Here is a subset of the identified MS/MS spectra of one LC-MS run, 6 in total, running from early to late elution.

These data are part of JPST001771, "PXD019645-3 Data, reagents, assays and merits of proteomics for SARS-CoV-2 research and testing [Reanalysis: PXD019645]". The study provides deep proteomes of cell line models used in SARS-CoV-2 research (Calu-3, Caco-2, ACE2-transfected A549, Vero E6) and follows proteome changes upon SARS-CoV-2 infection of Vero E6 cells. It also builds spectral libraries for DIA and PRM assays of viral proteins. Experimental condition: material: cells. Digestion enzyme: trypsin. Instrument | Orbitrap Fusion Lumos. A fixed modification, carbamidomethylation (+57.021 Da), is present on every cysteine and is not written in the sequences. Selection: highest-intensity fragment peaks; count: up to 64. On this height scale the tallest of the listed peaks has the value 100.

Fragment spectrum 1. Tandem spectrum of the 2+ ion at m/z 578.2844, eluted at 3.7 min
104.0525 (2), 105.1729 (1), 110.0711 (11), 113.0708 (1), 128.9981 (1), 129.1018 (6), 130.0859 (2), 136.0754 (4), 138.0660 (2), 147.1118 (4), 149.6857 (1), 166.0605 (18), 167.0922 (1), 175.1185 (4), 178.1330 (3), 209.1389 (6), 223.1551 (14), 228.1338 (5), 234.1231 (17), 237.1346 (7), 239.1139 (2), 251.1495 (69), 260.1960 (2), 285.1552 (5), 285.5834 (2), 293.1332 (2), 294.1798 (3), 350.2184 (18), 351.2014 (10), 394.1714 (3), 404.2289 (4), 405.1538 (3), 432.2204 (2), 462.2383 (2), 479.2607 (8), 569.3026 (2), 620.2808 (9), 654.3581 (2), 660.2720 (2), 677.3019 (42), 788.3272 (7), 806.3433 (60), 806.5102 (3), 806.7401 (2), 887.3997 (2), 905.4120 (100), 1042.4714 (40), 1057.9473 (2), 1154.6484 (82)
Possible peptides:
1. LHVEGPTCSR	confident
Bonds covered: 6 of 9
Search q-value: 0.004
Annotated peaks:
104.0525 (2) <?>, 105.1729 (1) <?>, 110.0711 (11) <imm. H>, 113.0708 (1) <?>, 128.9981 (1) <?>, 129.1018 (6) <?>, 130.0859 (2) <?>, 136.0754 (4) <?>, 138.0660 (2) <?>, 147.1118 (4) <?>, 149.6857 (1) <?>, 166.0605 (18) <?>, 167.0922 (1) <?>, 175.1185 (4) <y1>, 178.1330 (3) <?>, 209.1389 (6) <int. HV-CO>, 223.1551 (14) <a2>, 228.1338 (5) <?>, 234.1231 (17) <?>, 237.1346 (7) <int. HV>, 239.1139 (2) <?>, 251.1495 (69) <b2>, 260.1960 (2) <?>, 285.1552 (5) <?>, 285.5834 (2) <?>, 293.1332 (2) <?>, 294.1798 (3) <?>, 350.2184 (18) <b3>, 351.2014 (10) <?>, 394.1714 (3) <?>, 404.2289 (4) <?>, 405.1538 (3) <y3-NH3>, 432.2204 (2) <?>, 462.2383 (2) <?>, 479.2607 (8) <b4>, 569.3026 (2) <?>, 620.2808 (9) <y5>, 654.3581 (2) <?>, 660.2720 (2) <y6-NH3>, 677.3019 (42) <y6>, 788.3272 (7) <y7-H2O>, 806.3433 (60) <y7>, 806.5102 (3) <?>, 806.7401 (2) <?>, 887.3997 (2) <y8-H2O>, 905.4120 (100) <y8>, 1042.4714 (40) <y9>, 1057.9473 (2) <?>, 1154.6484 (82) <?>

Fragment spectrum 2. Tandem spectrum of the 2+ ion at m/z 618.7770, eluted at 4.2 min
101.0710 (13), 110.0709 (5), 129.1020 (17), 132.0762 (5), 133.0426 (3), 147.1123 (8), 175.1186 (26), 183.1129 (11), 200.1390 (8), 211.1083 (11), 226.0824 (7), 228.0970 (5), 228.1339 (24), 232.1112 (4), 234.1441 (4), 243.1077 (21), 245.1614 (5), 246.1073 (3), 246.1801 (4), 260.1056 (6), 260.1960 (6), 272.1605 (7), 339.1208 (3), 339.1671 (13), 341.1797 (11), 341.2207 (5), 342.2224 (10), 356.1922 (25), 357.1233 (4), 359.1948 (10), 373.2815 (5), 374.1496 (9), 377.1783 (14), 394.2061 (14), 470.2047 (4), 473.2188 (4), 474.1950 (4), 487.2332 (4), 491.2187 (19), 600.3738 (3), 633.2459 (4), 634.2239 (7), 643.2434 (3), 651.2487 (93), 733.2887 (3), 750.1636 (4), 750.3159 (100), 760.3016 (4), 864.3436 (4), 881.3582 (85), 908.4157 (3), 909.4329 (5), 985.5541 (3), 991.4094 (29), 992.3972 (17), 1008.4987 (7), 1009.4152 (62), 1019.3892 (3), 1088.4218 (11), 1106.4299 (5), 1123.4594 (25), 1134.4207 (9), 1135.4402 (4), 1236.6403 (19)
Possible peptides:
1. INQMVCNSDR	confident
Bonds covered: 8 of 9
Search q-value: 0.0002
Annotated peaks:
101.0710 (13) <imm. Q>, 110.0709 (5) <?>, 129.1020 (17) <?>, 132.0762 (5) <?>, 133.0426 (3) <imm. C(cam)>, 147.1123 (8) <?>, 175.1186 (26) <y1>, 183.1129 (11) <?>, 200.1390 (8) <a2>, 211.1083 (11) <b2-NH3>, 226.0824 (7) <?>, 228.0970 (5) <?>, 228.1339 (24) <b2>, 232.1112 (4) <int. QM-CO>, 234.1441 (4) <?>, 243.1077 (21) <int. NQ>, 245.1614 (5) <?>, 246.1073 (3) <?>, 246.1801 (4) <?>, 260.1056 (6) <int. QM>, 260.1960 (6) <?>, 272.1605 (7) <?>, 339.1208 (3) <?>, 339.1671 (13) <b3-NH3>, 341.1797 (11) <?>, 341.2207 (5) <?>, 342.2224 (10) <?>, 356.1922 (25) <b3>, 357.1233 (4) <?>, 359.1948 (10) <?>, 373.2815 (5) <?>, 374.1496 (9) <int. NQM>, 377.1783 (14) <y3>, 394.2061 (14) <?>, 470.2047 (4) <b4-NH3>, 473.2188 (4) <int. NQMV>, 474.1950 (4) <y4-NH3>, 487.2332 (4) <b4>, 491.2187 (19) <y4>, 600.3738 (3) <?>, 633.2459 (4) <y5-H2O>, 634.2239 (7) <y5-NH3>, 643.2434 (3) <?>, 651.2487 (93) <y5>, 733.2887 (3) <y6-NH3>, 750.1636 (4) <?>, 750.3159 (100) <y6>, 760.3016 (4) <?>, 864.3436 (4) <?>, 881.3582 (85) <y7>, 908.4157 (3) <?>, 909.4329 (5) <?>, 985.5541 (3) <?>, 991.4094 (29) <y8-H2O>, 992.3972 (17) <y8-NH3>, 1008.4987 (7) <?>, 1009.4152 (62) <y8>, 1019.3892 (3) <?>, 1088.4218 (11) <?>, 1106.4299 (5) <y9-NH3>, 1123.4594 (25) <y9>, 1134.4207 (9) <?>, 1135.4402 (4) <?>, 1236.6403 (19) <?>

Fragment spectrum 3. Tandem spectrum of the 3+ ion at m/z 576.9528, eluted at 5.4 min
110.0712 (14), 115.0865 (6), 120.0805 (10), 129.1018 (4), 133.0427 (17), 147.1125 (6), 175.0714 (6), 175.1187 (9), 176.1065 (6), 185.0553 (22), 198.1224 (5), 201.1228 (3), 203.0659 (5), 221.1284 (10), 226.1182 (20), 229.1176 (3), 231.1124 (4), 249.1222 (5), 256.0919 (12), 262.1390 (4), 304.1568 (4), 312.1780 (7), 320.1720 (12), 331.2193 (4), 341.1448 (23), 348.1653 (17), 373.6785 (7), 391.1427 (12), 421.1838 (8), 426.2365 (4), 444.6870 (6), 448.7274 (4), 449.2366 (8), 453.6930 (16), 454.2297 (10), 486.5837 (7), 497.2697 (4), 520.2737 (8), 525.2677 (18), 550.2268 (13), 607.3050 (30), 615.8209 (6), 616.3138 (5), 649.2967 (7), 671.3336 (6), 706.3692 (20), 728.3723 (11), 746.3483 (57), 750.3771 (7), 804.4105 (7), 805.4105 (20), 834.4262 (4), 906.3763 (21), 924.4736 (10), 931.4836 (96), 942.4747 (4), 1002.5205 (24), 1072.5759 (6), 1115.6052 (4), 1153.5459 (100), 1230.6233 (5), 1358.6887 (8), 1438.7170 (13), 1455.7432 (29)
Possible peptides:
1. DSAPQDLAPQVSAHHR	confident
Bonds covered: 14 of 15
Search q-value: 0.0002
Annotated peaks:
110.0712 (14) <imm. H>, 115.0865 (6) <?>, 120.0805 (10) <?>, 129.1018 (4) <?>, 133.0427 (17) <?>, 147.1125 (6) <?>, 175.0714 (6) <a2>, 175.1187 (9) <y1>, 176.1065 (6) <?>, 185.0553 (22) <b2-H2O>, 198.1224 (5) <int. PQ-CO>, 201.1228 (3) <int. DL-CO>, 203.0659 (5) <b2>, 221.1284 (10) <?>, 226.1182 (20) <int. PQ>, 229.1176 (3) <int. DL>, 231.1124 (4) <?>, 249.1222 (5) <?>, 256.0919 (12) <b3-H2O>, 262.1390 (4) <?>, 304.1568 (4) <y5++>, 312.1780 (7) <y2>, 320.1720 (12) <?>, 331.2193 (4) <?>, 341.1448 (23) <int. PQD>, 348.1653 (17) <?>, 373.6785 (7) <?>, 391.1427 (12) <?>, 421.1838 (8) <?>, 426.2365 (4) <?>, 444.6870 (6) <?>, 448.7274 (4) <?>, 449.2366 (8) <y3>, 453.6930 (16) <?>, 454.2297 (10) <int. PQDL>, 486.5837 (7) <?>, 497.2697 (4) <?>, 520.2737 (8) <y4>, 525.2677 (18) <int. PQDLA>, 550.2268 (13) <?>, 607.3050 (30) <y5>, 615.8209 (6) <y11++>, 616.3138 (5) <?>, 649.2967 (7) <?>, 671.3336 (6) <y12-NH3++>, 706.3692 (20) <y6>, 728.3723 (11) <y13++>, 746.3483 (57) <?>, 750.3771 (7) <?>, 804.4105 (7) <?>, 805.4105 (20) <?>, 834.4262 (4) <y7>, 906.3763 (21) <?>, 924.4736 (10) <?>, 931.4836 (96) <y8>, 942.4747 (4) <?>, 1002.5205 (24) <y9>, 1072.5759 (6) <?>, 1115.6052 (4) <y10>, 1153.5459 (100) <?>, 1230.6233 (5) <y11>, 1358.6887 (8) <y12>, 1438.7170 (13) <y13-NH3>, 1455.7432 (29) <y13>
Probably mixed in: FTCPVEGCGK/2 at m/z 577.75, with y1 147.1125, b2 249.1222, y4 421.1838, y5 550.2268, y6 649.2967, y7 746.3483, y8 906.3763

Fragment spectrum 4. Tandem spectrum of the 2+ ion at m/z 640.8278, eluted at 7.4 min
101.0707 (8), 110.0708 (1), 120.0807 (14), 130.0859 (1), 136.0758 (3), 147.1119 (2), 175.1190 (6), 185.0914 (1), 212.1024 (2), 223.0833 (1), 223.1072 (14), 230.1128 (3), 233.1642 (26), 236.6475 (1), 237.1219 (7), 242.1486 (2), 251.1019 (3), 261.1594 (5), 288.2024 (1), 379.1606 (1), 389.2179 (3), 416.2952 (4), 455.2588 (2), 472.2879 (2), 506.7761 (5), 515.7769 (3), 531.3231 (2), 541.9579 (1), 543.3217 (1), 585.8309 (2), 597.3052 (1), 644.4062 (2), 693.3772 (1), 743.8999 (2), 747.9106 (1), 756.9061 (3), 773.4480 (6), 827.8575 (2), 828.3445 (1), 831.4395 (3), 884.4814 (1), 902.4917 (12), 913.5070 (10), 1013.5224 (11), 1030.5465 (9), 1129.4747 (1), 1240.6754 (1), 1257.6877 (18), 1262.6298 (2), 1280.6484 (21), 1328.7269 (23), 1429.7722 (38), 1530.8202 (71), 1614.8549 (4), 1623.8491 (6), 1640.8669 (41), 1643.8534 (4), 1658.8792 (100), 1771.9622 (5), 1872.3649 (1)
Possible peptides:
1. SYQEELDKLR	confident
Bonds covered: 9 of 9
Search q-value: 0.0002
Annotated peaks:
101.0707 (8) <imm. Q>, 110.0708 (1) <?>, 120.0807 (14) <?>, 130.0859 (1) <?>, 136.0758 (3) <imm. Y>, 147.1119 (2) <?>, 175.1190 (6) <y1>, 185.0914 (1) <?>, 212.1024 (2) <?>, 223.0833 (1) <?>, 223.1072 (14) <a2>, 230.1128 (3) <?>, 233.1642 (26) <?>, 236.6475 (1) <?>, 237.1219 (7) <?>, 242.1486 (2) <?>, 251.1019 (3) <b2>, 261.1594 (5) <?>, 288.2024 (1) <y2>, 379.1606 (1) <b3>, 389.2179 (3) <?>, 416.2952 (4) <y3>, 455.2588 (2) <?>, 472.2879 (2) <?>, 506.7761 (5) <y8-H2O++>, 515.7769 (3) <y8++>, 531.3231 (2) <y4>, 541.9579 (1) <?>, 543.3217 (1) <?>, 585.8309 (2) <?>, 597.3052 (1) <y9++>, 644.4062 (2) <y5>, 693.3772 (1) <?>, 743.8999 (2) <?>, 747.9106 (1) <?>, 756.9061 (3) <?>, 773.4480 (6) <y6>, 827.8575 (2) <?>, 828.3445 (1) <?>, 831.4395 (3) <?>, 884.4814 (1) <y7-H2O>, 902.4917 (12) <y7>, 913.5070 (10) <?>, 1013.5224 (11) <y8-NH3>, 1030.5465 (9) <y8>, 1129.4747 (1) <?>, 1240.6754 (1) <?>, 1257.6877 (18) <?>, 1262.6298 (2) <?>, 1280.6484 (21) <parent>, 1328.7269 (23) <?>, 1429.7722 (38) <?>, 1530.8202 (71) <?>, 1614.8549 (4) <?>, 1623.8491 (6) <?>, 1640.8669 (41) <?>, 1643.8534 (4) <?>, 1658.8792 (100) <?>, 1771.9622 (5) <?>, 1872.3649 (1) <?>

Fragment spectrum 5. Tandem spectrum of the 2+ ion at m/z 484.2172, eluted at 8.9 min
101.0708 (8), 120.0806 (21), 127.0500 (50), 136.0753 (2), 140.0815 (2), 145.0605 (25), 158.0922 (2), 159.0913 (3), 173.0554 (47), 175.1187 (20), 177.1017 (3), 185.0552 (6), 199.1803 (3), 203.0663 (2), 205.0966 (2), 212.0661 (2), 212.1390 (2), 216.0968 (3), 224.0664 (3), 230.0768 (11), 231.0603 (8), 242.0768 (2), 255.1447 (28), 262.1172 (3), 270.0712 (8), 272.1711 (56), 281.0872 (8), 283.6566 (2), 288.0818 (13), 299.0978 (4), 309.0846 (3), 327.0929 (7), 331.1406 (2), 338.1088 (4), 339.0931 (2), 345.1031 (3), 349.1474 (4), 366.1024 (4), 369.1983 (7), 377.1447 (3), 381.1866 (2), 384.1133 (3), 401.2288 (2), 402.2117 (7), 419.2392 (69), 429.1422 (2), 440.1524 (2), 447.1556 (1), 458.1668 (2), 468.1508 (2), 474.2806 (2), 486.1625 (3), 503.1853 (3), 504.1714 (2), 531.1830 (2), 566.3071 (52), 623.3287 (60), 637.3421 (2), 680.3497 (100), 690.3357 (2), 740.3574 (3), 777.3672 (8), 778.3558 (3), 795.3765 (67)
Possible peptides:
1. GDDGGFFPR	confident
Bonds covered: 7 of 8
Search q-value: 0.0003
Annotated peaks:
101.0708 (8) <?>, 120.0806 (21) <imm. F>, 127.0500 (50) <?>, 136.0753 (2) <?>, 140.0815 (2) <?>, 145.0605 (25) <a2>, 158.0922 (2) <y1-NH3>, 159.0913 (3) <?>, 173.0554 (47) <b2>, 175.1187 (20) <y1>, 177.1017 (3) <int. GF-CO>, 185.0552 (6) <?>, 199.1803 (3) <?>, 203.0663 (2) <int. DD-CO>, 205.0966 (2) <int. GF>, 212.0661 (2) <?>, 212.1390 (2) <?>, 216.0968 (3) <?>, 224.0664 (3) <?>, 230.0768 (11) <int. DGG>, 231.0603 (8) <int. DD>, 242.0768 (2) <?>, 255.1447 (28) <y2-NH3>, 262.1172 (3) <int. GGF>, 270.0712 (8) <b3-H2O>, 272.1711 (56) <y2>, 281.0872 (8) <?>, 283.6566 (2) <y4++>, 288.0818 (13) <b3>, 299.0978 (4) <?>, 309.0846 (3) <?>, 327.0929 (7) <b4-H2O>, 331.1406 (2) <?>, 338.1088 (4) <?>, 339.0931 (2) <?>, 345.1031 (3) <b4>, 349.1474 (4) <?>, 366.1024 (4) <?>, 369.1983 (7) <?>, 377.1447 (3) <int. DGGF>, 381.1866 (2) <?>, 384.1133 (3) <b5-H2O>, 401.2288 (2) <y3-H2O>, 402.2117 (7) <y3-NH3>, 419.2392 (69) <y3>, 429.1422 (2) <?>, 440.1524 (2) <?>, 447.1556 (1) <?>, 458.1668 (2) <?>, 468.1508 (2) <?>, 474.2806 (2) <?>, 486.1625 (3) <?>, 503.1853 (3) <?>, 504.1714 (2) <?>, 531.1830 (2) <b6-H2O>, 566.3071 (52) <y4>, 623.3287 (60) <y5>, 637.3421 (2) <?>, 680.3497 (100) <y6>, 690.3357 (2) <?>, 740.3574 (3) <?>, 777.3672 (8) <y7-H2O>, 778.3558 (3) <y7-NH3>, 795.3765 (67) <y7>

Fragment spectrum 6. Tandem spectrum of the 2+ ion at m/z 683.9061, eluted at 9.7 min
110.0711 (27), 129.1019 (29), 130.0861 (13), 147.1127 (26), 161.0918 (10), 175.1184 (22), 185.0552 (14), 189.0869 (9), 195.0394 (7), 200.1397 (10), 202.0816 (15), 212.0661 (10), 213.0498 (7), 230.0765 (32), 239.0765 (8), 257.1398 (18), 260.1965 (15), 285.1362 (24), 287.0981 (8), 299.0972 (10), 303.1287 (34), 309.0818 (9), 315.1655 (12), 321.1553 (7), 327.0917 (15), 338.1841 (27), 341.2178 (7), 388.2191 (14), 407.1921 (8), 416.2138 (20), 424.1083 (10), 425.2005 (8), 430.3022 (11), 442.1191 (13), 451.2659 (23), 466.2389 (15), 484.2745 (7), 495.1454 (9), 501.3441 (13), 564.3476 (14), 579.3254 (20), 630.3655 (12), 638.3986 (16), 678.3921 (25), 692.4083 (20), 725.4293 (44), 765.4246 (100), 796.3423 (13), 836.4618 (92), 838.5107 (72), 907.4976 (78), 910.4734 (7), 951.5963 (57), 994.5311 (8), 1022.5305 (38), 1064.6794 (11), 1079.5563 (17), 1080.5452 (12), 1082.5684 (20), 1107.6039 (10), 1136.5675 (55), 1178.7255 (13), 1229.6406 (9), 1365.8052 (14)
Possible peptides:
1. TSNLLLSHAGILK	confident
Bonds covered: 11 of 12
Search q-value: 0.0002
Annotated peaks:
110.0711 (27) <imm. H>, 129.1019 (29) <y1-H2O>, 130.0861 (13) <y1-NH3>, 147.1127 (26) <y1>, 161.0918 (10) <a2>, 175.1184 (22) <?>, 185.0552 (14) <?>, 189.0869 (9) <b2>, 195.0394 (7) <?>, 200.1397 (10) <?>, 202.0816 (15) <?>, 212.0661 (10) <?>, 213.0498 (7) <?>, 230.0765 (32) <?>, 239.0765 (8) <?>, 257.1398 (18) <?>, 260.1965 (15) <y2>, 285.1362 (24) <?>, 287.0981 (8) <?>, 299.0972 (10) <?>, 303.1287 (34) <b3>, 309.0818 (9) <?>, 315.1655 (12) <int. SNL>, 321.1553 (7) <?>, 327.0917 (15) <?>, 338.1841 (27) <int. LSH>, 341.2178 (7) <int. NLL>, 388.2191 (14) <a4>, 407.1921 (8) <?>, 416.2138 (20) <b4>, 424.1083 (10) <?>, 425.2005 (8) <?>, 430.3022 (11) <y4>, 442.1191 (13) <?>, 451.2659 (23) <int. LLSH>, 466.2389 (15) <?>, 484.2745 (7) <?>, 495.1454 (9) <?>, 501.3441 (13) <y5>, 564.3476 (14) <?>, 579.3254 (20) <?>, 630.3655 (12) <?>, 638.3986 (16) <y6>, 678.3921 (25) <?>, 692.4083 (20) <?>, 725.4293 (44) <y7>, 765.4246 (100) <?>, 796.3423 (13) <?>, 836.4618 (92) <?>, 838.5107 (72) <y8>, 907.4976 (78) <?>, 910.4734 (7) <?>, 951.5963 (57) <y9>, 994.5311 (8) <b10>, 1022.5305 (38) <?>, 1064.6794 (11) <y10>, 1079.5563 (17) <?>, 1080.5452 (12) <?>, 1082.5684 (20) <?>, 1107.6039 (10) <?>, 1136.5675 (55) <?>, 1178.7255 (13) <y11>, 1229.6406 (9) <?>, 1365.8052 (14) <?>